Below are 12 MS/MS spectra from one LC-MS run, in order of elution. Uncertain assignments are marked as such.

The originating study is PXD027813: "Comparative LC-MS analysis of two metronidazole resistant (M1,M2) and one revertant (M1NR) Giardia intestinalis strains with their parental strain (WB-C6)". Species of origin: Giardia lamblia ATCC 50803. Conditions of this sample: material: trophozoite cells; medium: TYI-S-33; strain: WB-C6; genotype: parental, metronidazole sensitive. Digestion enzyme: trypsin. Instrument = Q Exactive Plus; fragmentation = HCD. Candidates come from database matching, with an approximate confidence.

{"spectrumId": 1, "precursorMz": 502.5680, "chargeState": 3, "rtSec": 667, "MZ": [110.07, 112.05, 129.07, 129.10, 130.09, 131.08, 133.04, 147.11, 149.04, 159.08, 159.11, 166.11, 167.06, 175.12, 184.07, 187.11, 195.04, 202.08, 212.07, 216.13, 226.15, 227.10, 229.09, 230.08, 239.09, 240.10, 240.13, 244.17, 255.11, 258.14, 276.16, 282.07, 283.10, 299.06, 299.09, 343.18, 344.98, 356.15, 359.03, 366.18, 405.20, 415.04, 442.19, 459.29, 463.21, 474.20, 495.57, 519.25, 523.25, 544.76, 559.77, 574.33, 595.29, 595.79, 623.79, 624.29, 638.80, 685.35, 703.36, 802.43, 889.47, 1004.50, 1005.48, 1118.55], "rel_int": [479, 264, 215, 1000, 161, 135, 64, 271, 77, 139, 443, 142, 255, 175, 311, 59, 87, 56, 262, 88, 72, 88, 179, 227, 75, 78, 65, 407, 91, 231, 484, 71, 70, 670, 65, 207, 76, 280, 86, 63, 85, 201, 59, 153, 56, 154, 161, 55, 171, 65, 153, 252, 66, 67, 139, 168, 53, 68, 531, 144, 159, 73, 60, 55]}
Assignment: NNSANDSVEDSKPK selected as M+1 99%
Explained intensity: 39%; Cleavages seen: 11 of 13; Protein's organism: Giardia intestinalis; Stretches of unproven order: S11-K12
What each peak is: 129.10 y1-H2O; 130.09 y1-NH3; 147.11 y1; 212.07 b2-NH3; 226.15 y2-H2O; 229.09 b2; 244.17 y2; 299.09 b3-NH3; 343.18 y6-H2O(2+); 459.29 y4; 559.77 y10(2+); 574.33 y5; 595.29 y11(2+); 595.79 y11(2+) M+1; 638.80 y12(2+); 685.35 y6-H2O; 703.36 y6; 802.43 y7; 889.47 y8; 1004.50 y9; 1118.55 y10

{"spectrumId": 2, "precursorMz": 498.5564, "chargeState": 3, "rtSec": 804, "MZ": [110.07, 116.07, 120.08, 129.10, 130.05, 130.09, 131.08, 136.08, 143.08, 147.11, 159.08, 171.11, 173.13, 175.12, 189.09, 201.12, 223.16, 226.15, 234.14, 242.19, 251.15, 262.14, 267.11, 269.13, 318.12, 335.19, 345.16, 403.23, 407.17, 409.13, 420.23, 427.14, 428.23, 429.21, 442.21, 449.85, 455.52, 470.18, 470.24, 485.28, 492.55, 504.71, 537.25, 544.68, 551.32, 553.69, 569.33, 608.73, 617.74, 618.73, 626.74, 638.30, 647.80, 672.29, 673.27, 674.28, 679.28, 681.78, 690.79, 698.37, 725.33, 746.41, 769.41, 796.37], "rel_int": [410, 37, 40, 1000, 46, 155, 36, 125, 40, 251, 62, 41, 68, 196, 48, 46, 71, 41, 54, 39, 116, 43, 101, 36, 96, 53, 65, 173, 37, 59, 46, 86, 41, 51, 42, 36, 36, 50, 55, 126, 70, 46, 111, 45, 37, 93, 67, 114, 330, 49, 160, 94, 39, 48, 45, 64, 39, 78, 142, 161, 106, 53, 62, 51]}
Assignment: LKEDAVDASQHDK plus a calcium ion in place of two protons (+37.947 Da), site not determined 40%; or something else 60%
What each peak is: 110.07 Imm-H; 129.10 y1-H2O; 130.09 y1-NH3; 147.11 y1; 242.19 b2; 262.14 y2; 492.55 precursor-H2O(3+); 504.71 y9(2+); 617.74 y11-H2O(2+); 626.74 y11(2+); 674.28 b12(2+); 681.78 y12-H2O(2+); 690.79 y12(2+)

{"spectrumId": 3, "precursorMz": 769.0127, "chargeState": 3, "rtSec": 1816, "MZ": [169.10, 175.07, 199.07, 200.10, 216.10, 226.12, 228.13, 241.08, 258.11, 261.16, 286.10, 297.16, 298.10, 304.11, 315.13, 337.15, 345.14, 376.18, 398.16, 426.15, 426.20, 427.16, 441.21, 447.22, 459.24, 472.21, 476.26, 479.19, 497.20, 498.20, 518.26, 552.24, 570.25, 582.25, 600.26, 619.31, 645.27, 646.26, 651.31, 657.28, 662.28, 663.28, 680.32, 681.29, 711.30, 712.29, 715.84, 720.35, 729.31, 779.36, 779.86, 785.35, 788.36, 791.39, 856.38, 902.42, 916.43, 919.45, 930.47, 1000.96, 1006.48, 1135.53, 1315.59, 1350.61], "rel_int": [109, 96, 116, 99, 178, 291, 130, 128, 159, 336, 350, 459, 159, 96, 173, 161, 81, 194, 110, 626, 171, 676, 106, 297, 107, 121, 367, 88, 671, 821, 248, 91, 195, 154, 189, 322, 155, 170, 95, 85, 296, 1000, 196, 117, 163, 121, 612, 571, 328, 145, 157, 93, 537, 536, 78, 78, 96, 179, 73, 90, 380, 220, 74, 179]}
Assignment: SSEPAQEPQSQESQATTAADNK selected as M+1 99%
Explained intensity: 46%; Cleavages seen: 16 of 21; Protein's organism: Giardia intestinalis; Stretches of unproven order: P4-A5, P8-Q9, S10-Q11, N21-K22
What each peak is: 175.07 b2; 258.11 internal-AAD; 261.16 y2; 286.10 b3-H2O; 297.16 internal-PAQ; 304.11 b3; 345.14 internal-SQE; 376.18 y3; 441.21 internal-PQSQ; 447.22 y4; 472.21 b5; 518.26 y5; 570.25 internal-PQSQE; 582.25 b6-H2O; 600.26 b6; 619.31 y6; 651.31 internal-PAQEPQ; 657.28 internal-PQSQES; 711.30 b7-H2O; 720.35 y7; 729.31 b7; 779.36 y15-H2O(2+); 779.86 y15-H2O(2+) M+1; 788.36 y15(2+); 791.39 y8; 902.42 y9-NH3; 919.45 y9; 1000.96 y19(2+); 1006.48 y10; 1135.53 y11; 1350.61 y13

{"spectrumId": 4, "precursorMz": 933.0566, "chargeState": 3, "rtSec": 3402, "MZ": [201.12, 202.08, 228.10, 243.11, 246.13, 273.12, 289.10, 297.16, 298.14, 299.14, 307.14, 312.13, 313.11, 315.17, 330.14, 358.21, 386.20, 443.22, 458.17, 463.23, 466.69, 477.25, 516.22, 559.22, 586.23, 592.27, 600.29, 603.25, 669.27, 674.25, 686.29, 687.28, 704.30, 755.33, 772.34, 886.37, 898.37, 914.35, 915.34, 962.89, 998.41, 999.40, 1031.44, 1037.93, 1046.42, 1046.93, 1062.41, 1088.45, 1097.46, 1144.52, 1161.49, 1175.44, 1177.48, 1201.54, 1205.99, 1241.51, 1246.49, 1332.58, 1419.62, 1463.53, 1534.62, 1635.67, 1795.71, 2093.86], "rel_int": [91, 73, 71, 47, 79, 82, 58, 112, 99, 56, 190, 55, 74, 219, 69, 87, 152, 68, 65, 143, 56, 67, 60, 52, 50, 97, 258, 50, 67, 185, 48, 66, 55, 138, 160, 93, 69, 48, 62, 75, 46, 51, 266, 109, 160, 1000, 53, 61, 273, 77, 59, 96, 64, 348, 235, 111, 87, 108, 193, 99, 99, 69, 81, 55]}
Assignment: LSNAGC[Carbamidomethyl]TPAEC[Carbamidomethyl]TDSMGLVC[Carbamidomethyl]GDHGVC[Carbamidomethyl]K selected as M+1 99%
Explained intensity: 80%; Cleavages seen: 20 of 25; Stretches of unproven order: L1-S2, T12-D13, G20-D21, G23-V24, C25-K26
What each peak is: 201.12 b2; 202.08 internal-SN; 243.11 internal-NAG; 273.12 internal-SNA; 289.10 internal-AGC[Carbamidomethyl]; 297.16 b3-H2O; 298.14 b3-NH3; 307.14 y2; 315.17 b3; 330.14 internal-SNAG; 358.21 a4; 386.20 b4; 443.22 b5; 458.17 y8-NH3(2+); 463.23 y4; 466.69 y8(2+); 516.22 y9(2+); 559.22 internal-PAEC[Carbamidomethyl]T; 586.23 b6-NH3; 592.27 y11-H2O(2+); 600.29 y5; 603.25 b6; 674.25 internal-PAEC[Carbamidomethyl]TD; 686.29 b7-H2O; 687.28 b7-NH3; 704.30 b7; 772.34 y7; 898.37 y16(2+); 914.35 y8-H2O; 915.34 y8-NH3; 962.89 y17(2+); 998.41 y18(2+); 1031.44 y9; 1037.93 y19-H2O(2+); 1046.93 y19(2+); 1088.45 y20-H2O(2+); 1097.46 y20(2+); 1144.52 y10; 1177.48 y21(2+); 1201.54 y11; 1205.99 y22(2+); 1241.51 y23(2+); 1332.58 y12; 1419.62 y13; 1635.67 y15; 1795.71 y16

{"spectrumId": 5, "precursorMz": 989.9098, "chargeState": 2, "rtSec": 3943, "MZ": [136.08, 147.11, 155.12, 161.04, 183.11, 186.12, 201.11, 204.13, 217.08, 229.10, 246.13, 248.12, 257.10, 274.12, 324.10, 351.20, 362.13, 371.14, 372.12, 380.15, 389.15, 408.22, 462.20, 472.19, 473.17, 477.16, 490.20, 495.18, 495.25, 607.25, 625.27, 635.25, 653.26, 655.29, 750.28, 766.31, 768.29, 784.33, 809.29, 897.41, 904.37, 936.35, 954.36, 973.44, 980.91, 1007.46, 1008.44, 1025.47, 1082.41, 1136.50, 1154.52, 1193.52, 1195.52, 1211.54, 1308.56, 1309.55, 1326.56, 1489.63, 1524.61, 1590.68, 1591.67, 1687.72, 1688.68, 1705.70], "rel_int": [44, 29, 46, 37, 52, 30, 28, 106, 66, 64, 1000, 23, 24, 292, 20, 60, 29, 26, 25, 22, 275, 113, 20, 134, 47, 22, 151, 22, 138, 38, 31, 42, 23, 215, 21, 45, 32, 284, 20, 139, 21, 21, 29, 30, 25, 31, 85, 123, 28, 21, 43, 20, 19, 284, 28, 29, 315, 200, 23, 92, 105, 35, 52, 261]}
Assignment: C[Carbamidomethyl]IDTYDGEQIEC[Carbamidomethyl]SGFGK 99%
Explained intensity: 89%; Cleavages seen: 15 of 16; Protein's organism: Giardia intestinalis; Stretches of unproven order: C1-I2
What each peak is: 136.08 Imm-Y; 147.11 y1; 186.12 y2-H2O; 204.13 y2; 217.08 internal-DT; 246.13 a2; 274.12 b2; 351.20 y3; 362.13 internal-DTY-H2O; 371.14 b3-H2O; 380.15 internal-DTY; 389.15 b3; 408.22 y4; 462.20 a4; 472.19 b4-H2O; 490.20 b4; 495.25 y5; 625.27 a5; 635.25 b5-H2O; 653.26 b5; 655.29 y6; 750.28 b6-H2O; 768.29 b6; 784.33 y7; 897.41 y8; 936.35 b8-H2O; 954.36 b8; 980.91 precursor-H2O(2+); 1007.46 y9-H2O; 1008.44 y9-NH3; 1025.47 y9; 1082.41 b9; 1136.50 y10-H2O; 1154.52 y10; 1193.52 y11-H2O; 1211.54 y11; 1308.56 y12-H2O; 1309.55 y12-NH3; 1326.56 y12; 1489.63 y13; 1590.68 y14; 1591.67 y14 M+1; 1688.68 y15-NH3; 1705.70 y15

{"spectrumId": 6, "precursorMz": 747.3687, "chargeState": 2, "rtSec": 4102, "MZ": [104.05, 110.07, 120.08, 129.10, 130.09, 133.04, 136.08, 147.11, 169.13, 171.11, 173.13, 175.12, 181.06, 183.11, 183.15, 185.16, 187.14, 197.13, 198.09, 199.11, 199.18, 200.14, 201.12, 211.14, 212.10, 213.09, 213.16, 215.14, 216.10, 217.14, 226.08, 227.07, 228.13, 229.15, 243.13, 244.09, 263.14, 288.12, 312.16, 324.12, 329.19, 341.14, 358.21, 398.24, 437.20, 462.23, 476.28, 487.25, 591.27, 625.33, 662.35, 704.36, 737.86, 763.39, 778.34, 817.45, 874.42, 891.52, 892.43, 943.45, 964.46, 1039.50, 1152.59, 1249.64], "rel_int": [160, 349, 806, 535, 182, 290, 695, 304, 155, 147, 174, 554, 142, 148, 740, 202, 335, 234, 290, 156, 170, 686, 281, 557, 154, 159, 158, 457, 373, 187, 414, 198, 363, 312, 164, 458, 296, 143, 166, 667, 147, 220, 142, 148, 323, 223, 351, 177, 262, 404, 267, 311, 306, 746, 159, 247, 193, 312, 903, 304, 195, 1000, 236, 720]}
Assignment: QDPLFETADTSIR selected as M+1 99%
Explained intensity: 55%; Cleavages seen: 8 of 12; Protein's organism: Giardia intestinalis; Stretches of unproven order: Q1-D2, A8-D9, T10-I12
What each peak is: 120.08 Imm-F; 173.13 internal-SI-CO; 175.12 y1; 183.11 internal-SI-H2O; 183.15 internal-PL-CO; 201.12 internal-SI; 211.14 internal-PL; 213.09 internal-DP; 216.10 a2; 226.08 b2-H2O; 227.07 b2-NH3; 244.09 b2; 288.12 internal-TAD; 324.12 b3-NH3; 341.14 b3; 358.21 y3-NH3; 437.20 b4-NH3; 476.28 y4; 487.25 internal-PLFE; 625.33 y11(2+); 662.35 y6; 737.86 precursor-H2O(2+); 763.39 y7; 874.42 y8-H2O; 892.43 y8; 1039.50 y9; 1152.59 y10; 1249.64 y11

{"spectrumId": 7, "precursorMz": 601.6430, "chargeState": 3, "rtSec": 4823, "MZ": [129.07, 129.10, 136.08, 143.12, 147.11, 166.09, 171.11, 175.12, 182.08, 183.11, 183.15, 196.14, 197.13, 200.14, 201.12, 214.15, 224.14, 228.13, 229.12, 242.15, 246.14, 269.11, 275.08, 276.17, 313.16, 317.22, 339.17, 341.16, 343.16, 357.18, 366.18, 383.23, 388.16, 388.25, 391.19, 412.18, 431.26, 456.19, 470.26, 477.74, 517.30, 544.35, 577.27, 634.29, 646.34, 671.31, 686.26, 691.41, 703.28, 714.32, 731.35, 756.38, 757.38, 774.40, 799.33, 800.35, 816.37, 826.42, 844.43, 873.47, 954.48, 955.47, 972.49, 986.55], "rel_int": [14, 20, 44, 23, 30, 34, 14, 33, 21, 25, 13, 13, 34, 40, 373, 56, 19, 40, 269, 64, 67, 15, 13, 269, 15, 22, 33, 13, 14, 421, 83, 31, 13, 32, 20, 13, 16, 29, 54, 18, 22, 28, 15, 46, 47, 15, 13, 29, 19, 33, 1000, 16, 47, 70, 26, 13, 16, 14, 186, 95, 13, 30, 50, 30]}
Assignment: GSANVC[Carbamidomethyl]NLLVQEEAGLK selected as M+1 90%
Explained intensity: 12%; Cleavages seen: 9 of 16; Protein's organism: Giardia intestinalis; Stretches of unproven order: G1-N7, G15-L16
What each peak is: 129.10 y1-H2O; 147.11 y1; 317.22 y3; 388.25 y4; 412.18 b5-NH3; 517.30 y5; 646.34 y6; 686.26 b7-NH3; 703.28 b7; 756.38 y7-H2O; 757.38 y7-NH3; 774.40 y7; 799.33 b8-NH3; 816.37 b8; 873.47 y8; 986.55 y9

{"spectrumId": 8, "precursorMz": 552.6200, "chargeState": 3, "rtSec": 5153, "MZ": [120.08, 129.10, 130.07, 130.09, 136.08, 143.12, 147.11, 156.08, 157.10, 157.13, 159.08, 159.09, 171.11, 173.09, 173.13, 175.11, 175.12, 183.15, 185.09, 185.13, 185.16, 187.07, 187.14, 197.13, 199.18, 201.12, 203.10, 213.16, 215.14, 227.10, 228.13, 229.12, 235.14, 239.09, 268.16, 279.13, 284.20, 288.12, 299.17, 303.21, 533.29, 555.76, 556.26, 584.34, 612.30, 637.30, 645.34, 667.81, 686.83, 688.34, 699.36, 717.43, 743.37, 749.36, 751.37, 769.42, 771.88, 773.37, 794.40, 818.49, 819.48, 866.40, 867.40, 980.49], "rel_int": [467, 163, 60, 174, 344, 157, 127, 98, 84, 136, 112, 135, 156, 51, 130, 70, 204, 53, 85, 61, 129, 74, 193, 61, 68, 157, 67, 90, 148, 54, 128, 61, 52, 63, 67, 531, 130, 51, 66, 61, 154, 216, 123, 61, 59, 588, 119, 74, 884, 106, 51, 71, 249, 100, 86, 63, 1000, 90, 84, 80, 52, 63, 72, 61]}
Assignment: LGIVYPEISEMQVR with a sodium ion in place of a proton (+21.982 Da); the site is not settled 90%
What each peak is: 136.08 Imm-Y; 143.12 a2; 171.11 b2; 173.13 internal-IS-CO; 175.12 y1; 185.16 internal-IV-CO; 201.12 internal-IS; 213.16 internal-IV; 228.13 internal-QV; 284.20 b3; 533.29 y4; 555.76 y9(2+); 637.30 y10(2+); 686.83 y11(2+); 743.37 y12(2+); 749.36 y6; 771.88 y13(2+); 794.40 b7

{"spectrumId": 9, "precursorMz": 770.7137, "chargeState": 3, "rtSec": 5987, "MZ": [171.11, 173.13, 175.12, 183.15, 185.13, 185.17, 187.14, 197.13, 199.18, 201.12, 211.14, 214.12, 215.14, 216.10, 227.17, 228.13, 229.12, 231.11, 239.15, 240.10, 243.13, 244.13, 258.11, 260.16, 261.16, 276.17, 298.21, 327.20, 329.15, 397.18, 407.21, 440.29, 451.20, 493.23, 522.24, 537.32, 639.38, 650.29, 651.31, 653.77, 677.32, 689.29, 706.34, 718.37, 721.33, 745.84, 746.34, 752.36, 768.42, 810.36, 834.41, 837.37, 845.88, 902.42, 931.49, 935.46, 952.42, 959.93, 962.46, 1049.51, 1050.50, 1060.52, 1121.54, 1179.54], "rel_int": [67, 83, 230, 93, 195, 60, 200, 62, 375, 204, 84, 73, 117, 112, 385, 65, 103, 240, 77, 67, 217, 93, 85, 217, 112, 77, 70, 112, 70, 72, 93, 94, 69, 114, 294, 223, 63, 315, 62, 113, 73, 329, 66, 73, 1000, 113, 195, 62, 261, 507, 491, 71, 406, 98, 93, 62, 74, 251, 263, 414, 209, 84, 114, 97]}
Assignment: ILAAAAQEYEQASQIAQDMTR selected as M+2 99%
Explained intensity: 49%; Cleavages seen: 16 of 20; Protein's organism: Giardia intestinalis; Stretches of unproven order: A6-Q7, Q11-A12
What each peak is: 175.12 y1; 185.13 internal-LA; 199.18 a2; 214.12 internal-AAA; 216.10 internal-SQ; 227.17 b2; 240.10 internal-QE-H2O; 258.11 internal-QE; 276.17 y2; 298.21 b3; 327.20 internal-LAAA; 329.15 internal-AQE; 407.21 y3; 440.29 b5; 522.24 y4; 639.38 b7; 650.29 y5; 721.33 y6; 768.42 b8; 834.41 y7; 931.49 b9; 962.46 y8; 1049.51 y9; 1060.52 b10

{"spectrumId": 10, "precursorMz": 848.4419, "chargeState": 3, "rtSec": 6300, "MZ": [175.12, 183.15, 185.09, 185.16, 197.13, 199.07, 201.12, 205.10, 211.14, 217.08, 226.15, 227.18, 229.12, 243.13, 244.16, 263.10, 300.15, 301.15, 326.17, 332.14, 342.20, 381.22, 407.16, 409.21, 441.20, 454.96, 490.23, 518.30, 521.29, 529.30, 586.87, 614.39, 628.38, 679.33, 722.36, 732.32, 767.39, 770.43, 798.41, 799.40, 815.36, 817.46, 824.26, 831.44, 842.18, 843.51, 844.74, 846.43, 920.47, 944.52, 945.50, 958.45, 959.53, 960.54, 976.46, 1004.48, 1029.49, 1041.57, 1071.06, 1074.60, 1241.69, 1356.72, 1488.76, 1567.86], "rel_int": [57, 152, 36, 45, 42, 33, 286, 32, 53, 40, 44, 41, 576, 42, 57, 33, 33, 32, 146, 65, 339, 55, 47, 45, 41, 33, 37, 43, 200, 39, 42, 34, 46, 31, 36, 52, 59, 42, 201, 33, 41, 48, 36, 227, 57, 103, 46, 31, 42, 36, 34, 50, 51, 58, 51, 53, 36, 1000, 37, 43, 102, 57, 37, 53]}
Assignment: VELLDFGSDPLDTVPISYSLHPK selected as M+1 90%
Explained intensity: 67%; Cleavages seen: 10 of 22; Protein's organism: Giardia intestinalis; Stretches of unproven order: V1-E2, L4-D9, P10-L11, T13-V14, S17-L20, P22-K23
What each peak is: 183.15 internal-PL-CO; 197.13 internal-VP; 199.07 internal-DT-H2O; 201.12 a2; 205.10 internal-FG; 211.14 internal-PL; 217.08 internal-DT; 226.15 y2-H2O; 227.18 internal-LL; 229.12 b2; 243.13 internal-EL; 244.16 y2; 263.10 internal-DF; 326.17 internal-DPL; 342.20 b3; 381.22 y3; 407.16 internal-DFGS; 441.20 internal-DPLD; 521.29 y9(2+); 831.44 y7; 944.52 y8; 958.45 b9-H2O; 976.46 b9; 1041.57 y9; 1241.69 y11; 1356.72 y12

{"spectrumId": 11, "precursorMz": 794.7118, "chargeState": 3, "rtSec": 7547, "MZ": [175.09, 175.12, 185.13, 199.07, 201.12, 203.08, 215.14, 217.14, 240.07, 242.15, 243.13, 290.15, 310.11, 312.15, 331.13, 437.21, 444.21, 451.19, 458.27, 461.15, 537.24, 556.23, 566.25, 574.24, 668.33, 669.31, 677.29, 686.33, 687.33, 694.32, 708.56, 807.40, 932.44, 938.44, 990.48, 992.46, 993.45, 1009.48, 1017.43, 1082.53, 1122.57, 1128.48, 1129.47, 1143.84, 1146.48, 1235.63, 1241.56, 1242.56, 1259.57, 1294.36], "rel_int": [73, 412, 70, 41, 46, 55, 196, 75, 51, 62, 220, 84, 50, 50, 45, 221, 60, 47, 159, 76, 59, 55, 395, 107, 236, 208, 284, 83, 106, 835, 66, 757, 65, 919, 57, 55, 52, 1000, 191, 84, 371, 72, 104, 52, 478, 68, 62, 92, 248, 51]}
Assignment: ELSENISDEELLAMIQEFDR selected as M+1 99%
Explained intensity: 86%; Cleavages seen: 13 of 19; Protein's organism: Giardia intestinalis; Stretches of unproven order: E1-L2, S3-I6, S7-E9
What each peak is: 175.09 internal-AM-CO; 175.12 y1; 185.13 internal-LA; 201.12 internal-LS; 203.08 internal-AM; 215.14 a2; 242.15 internal-IQ; 243.13 b2; 290.15 y2; 312.15 b3-H2O; 331.13 internal-SEN; 437.21 y3; 444.21 internal-LSEN; 556.23 b5-NH3; 566.25 y4; 668.33 b6-H2O; 669.31 b6-NH3; 677.29 y5-NH3; 686.33 b6; 687.33 b6 M+1; 694.32 y5; 807.40 y6; 938.44 y7; 1009.48 y8; 1017.43 b9; 1122.57 y9; 1128.48 b10-H2O; 1146.48 b10; 1241.56 b11-H2O; 1242.56 b11-H2O M+1; 1259.57 b11

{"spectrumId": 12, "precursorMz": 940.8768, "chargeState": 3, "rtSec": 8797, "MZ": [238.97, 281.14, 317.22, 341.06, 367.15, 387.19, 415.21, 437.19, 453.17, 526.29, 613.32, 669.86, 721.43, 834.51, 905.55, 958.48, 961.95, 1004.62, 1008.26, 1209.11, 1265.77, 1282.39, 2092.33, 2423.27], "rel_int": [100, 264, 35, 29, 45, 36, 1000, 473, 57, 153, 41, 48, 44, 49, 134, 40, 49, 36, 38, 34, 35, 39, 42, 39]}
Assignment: DGLTNVMNIIATLVVFLVAIYLQGIK selected as M+2 90%
Explained intensity: 13%; Cleavages seen: 7 of 25; Protein's organism: Giardia intestinalis; Stretches of unproven order: D1-T4, N5-I9, I10-L17, Y21-Q23, G24-K26
What each peak is: 317.22 y3; 387.19 b4; 721.43 y6; 834.51 y7; 905.55 y8; 958.48 b9; 1004.62 y9